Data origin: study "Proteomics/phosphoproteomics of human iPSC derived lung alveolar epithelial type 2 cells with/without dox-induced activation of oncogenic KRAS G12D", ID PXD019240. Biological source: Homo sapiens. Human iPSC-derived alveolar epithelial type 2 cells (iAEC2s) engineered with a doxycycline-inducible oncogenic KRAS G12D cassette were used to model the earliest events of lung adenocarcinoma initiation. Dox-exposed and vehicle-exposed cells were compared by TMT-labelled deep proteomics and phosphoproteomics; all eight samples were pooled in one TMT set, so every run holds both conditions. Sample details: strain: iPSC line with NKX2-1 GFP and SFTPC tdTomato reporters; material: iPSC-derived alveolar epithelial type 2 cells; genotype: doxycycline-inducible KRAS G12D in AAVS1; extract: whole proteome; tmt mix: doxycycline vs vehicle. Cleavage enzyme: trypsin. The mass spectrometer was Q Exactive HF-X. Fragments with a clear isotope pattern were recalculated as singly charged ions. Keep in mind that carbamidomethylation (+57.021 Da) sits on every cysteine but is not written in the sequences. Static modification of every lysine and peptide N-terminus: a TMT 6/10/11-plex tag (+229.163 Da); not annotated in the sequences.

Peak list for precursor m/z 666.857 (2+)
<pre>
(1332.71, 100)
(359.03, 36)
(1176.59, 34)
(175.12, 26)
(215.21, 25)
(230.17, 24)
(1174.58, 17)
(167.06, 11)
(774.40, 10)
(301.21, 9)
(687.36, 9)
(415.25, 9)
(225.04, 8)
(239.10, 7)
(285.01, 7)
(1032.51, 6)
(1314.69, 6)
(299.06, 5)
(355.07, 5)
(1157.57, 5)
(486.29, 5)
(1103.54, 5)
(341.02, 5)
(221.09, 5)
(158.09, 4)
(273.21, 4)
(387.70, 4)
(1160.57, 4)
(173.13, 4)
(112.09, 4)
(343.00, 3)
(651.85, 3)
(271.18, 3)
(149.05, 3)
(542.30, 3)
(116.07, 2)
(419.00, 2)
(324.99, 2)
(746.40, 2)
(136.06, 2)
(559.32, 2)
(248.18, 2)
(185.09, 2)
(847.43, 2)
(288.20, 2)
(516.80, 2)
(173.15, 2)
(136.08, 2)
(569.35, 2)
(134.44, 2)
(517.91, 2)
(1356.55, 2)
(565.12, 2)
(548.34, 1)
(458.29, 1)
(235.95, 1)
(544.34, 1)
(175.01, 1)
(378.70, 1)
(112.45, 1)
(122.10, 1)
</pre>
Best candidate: ANASNSPSSLR
Certainty: 99%
Mods: only the fixed ones; Monoisotopic mass: 1331.6996 Da; Protein match: BEN domain-containing protein 3 (BEND3, Q5T5X7); Residues: 159-169; Organism: Homo sapiens; Observed mass: 1331.699 Da; Residues the ladder does not order: S4-N5, P7-S9
Fragment ions:
ion	m/z
y1 +R	175.12
y2 +L	288.20
y5 +PSS	559.32
y8 +SNS	847.43
y10 +NA	1032.51
b1 +A	301.21
b2 +N	415.25
b3 +A	486.29
b5 +SN	687.36
b6 +S	774.40
y1-NH3	158.09
y2-NH3	271.18
y5-NH3	542.30
a1	273.21
a3	458.29
a6	746.40
precursor	1332.71
immonium R-NH3	112.09
whole tag	230.17